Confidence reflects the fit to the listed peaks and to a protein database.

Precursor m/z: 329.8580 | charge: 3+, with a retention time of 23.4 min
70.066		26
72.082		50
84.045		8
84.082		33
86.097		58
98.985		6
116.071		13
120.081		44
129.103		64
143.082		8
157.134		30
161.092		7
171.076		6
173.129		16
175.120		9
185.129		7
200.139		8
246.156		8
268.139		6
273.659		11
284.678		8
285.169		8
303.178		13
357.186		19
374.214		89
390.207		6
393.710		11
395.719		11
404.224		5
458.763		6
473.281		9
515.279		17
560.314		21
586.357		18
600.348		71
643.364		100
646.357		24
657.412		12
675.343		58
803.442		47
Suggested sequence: ALKDSVQRA
Estimated probability: 0.99
Modifications: none | Molecular formula: C41H74N14O14 | Monoisotopic mass: 986.5509 Da | Intensity explained: 49% | Bonds covered: 7 of 8 | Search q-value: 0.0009 | Order taken from the database: R8-A9
Interpreted peaks:
70.066		26 "n/a"
72.082		50 "immonium V"
84.045		8 "immonium Q-NH3"
84.082		33 "immonium K-NH3"
86.097		58 "immonium L/I"
98.985		6 "n/a"
116.071		13 "n/a"
120.081		44 "n/a"
129.103		64 "n/a"
143.082		8 "n/a"
157.134		30 "a2"
161.092		7 "n/a"
171.076		6 "n/a"
173.129		16 "n/a"
175.120		9 "n/a"
185.129		7 "b2"
200.139		8 "n/a"
246.156		8 "y2"
268.139		6 "n/a"
273.659		11 "n/a"
284.678		8 "n/a"
285.169		8 "QR internal"
303.178		13 "n/a"
357.186		19 "y3-NH3"
374.214		89 "y3"
390.207		6 "n/a"
393.710		11 "y7-NH3(2+)"
395.719		11 "n/a"
404.224		5 "n/a"
458.763		6 "y8(2+)"
473.281		9 "y4"
515.279		17 "b5"
560.314		21 "y5"
586.357		18 "n/a"
600.348		71 "n/a"
643.364		100 "n/a"
646.357		24 "n/a"
657.412		12 "n/a"
675.343		58 "y6"
803.442		47 "y7"

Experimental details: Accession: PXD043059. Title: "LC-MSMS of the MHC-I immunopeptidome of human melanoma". The sample material stems from Homo sapiens. The sample: extract: MHC class I immunoprecipitated peptides. Protease: none. MS/MS acquired on orbitrap.